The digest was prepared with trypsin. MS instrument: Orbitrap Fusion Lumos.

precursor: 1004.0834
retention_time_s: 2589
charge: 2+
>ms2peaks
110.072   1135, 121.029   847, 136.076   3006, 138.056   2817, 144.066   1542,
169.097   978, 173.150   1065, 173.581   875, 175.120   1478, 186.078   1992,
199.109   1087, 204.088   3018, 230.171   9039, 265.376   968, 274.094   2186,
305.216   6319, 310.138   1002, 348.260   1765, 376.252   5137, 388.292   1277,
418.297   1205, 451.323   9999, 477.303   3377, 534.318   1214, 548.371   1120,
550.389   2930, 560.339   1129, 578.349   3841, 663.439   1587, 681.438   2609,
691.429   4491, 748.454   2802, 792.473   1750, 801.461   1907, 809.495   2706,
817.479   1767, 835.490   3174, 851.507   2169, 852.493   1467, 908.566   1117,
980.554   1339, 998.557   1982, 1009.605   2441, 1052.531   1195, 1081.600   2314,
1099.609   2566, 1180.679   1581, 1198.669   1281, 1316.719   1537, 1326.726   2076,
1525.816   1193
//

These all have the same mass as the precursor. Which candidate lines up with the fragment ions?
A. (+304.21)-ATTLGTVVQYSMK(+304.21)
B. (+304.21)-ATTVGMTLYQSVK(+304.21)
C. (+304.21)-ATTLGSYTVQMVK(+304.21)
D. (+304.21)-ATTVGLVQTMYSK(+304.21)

(+304.21)-ATTLGSYTVQMVK(+304.21), option C. Matched b and y ion counts: 7 for A, 5 for B, 17 for C and 4 for D.

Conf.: very high, 99%
Assignments: 451.32: y1; 550.39: y2; 681.44: y3; 809.50: y4; 908.57: y5; 1009.61: y6; 1316.72: y9; 376.25: b1; 477.30: b2; 578.35: b3; 691.43: b4; 748.45: b5; 835.49: b6; 998.56: b7; 1099.61: b8; 1198.67: b9; 1326.73: b10; 792.47: y4-NH3; 560.34: b3-H2O; 817.48: b6-H2O; 980.55: b7-H2O; 1081.60: b8-H2O; 348.26: a1; 663.44: a4; 136.08: imm. Y; 305.22: cleaved tag